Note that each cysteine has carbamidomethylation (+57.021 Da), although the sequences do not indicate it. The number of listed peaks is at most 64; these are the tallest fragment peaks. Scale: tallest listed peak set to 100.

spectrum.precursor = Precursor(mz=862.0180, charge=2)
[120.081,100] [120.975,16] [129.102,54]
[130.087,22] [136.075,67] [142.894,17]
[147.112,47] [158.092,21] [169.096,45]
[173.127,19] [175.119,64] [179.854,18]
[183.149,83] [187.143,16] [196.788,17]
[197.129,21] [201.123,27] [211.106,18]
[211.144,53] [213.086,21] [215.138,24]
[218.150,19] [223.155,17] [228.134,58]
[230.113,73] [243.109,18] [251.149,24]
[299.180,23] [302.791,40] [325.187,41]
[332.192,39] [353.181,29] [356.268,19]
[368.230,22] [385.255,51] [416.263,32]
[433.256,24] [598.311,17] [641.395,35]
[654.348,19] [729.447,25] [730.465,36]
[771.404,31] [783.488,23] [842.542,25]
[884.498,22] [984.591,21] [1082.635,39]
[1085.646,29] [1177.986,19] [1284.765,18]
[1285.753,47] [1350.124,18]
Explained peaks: y1 (147.112), y2 (218.150), y3 (332.192), y6 (641.395), b3 (353.181), b8 (884.498), b10 (1082.635), y1-H2O (129.102), y1-NH3 (130.087), y2-NH3 (201.123), a3 (325.187)
Candidate: (pyro)-QQIPALHIVVPLVNAK
Est. probability: 0.90
Mods: cyclisation to pyroglutamate on the N-terminus
Molecular formula: C81H135N21O20
Calculated mass: 1722.0192 Da
Cleavages seen: 6 of 15
Source protein: Lipid-A-disaccharide synthase (lpxB, B4F257)
Taxon: Proteus mirabilis
Neutral mass: 1722.021 Da
Residues the ladder does not order: Q1-I3, P4-I8, P11-V13

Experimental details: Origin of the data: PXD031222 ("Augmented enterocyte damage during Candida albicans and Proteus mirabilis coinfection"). The study's record names Candida albicans and Proteus mirabilis HI4320. Sample conditions: strain: HI4320; medium: KBM cell culture medium; treatment: none (unconditioned medium); time: 5 h. Peptides were generated by digestion with trypsin. The mass spectrometer was Q Exactive HF.